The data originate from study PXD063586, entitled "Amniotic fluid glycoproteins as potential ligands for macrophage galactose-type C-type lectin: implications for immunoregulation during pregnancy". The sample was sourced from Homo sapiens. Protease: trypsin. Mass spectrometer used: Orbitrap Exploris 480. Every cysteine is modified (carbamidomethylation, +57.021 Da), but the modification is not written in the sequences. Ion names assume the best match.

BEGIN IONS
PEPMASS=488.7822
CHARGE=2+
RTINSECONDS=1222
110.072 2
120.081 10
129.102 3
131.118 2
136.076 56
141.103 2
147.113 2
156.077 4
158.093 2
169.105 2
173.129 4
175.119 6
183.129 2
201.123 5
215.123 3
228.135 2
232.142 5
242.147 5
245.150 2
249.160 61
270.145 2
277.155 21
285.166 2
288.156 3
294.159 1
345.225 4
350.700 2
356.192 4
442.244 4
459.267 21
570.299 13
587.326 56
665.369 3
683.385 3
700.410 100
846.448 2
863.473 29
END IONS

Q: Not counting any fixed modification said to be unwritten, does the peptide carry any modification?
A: None to report.

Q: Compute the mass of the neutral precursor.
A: Take the m/z, subtract 1.00728, multiply what remains by 2, and you get 975.550 Da.

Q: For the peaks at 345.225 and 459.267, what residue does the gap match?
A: The residue mass of asparagine (N) is 114.043, which matches the gap of 114.042.

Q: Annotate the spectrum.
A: y1 at 175.119 | y2 at 232.142 | y3 at 345.225 | y4 at 459.267 | y5 at 587.326 | y6 at 700.410 | y7 at 863.473 | b2 at 277.155 | y1-NH3 at 158.093 | y4-NH3 at 442.244 | y5-NH3 at 570.299 | y6-NH3 at 683.385 | y7-NH3 at 846.448 | a2 at 249.160 | int(NL) at 228.135 | int(IQN) at 356.192 | imm Y at 136.076

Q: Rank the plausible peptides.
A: LYIQNLGR (prob. 99%)

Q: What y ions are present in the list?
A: y1, y2, y3, y4, y5, y6 and y7.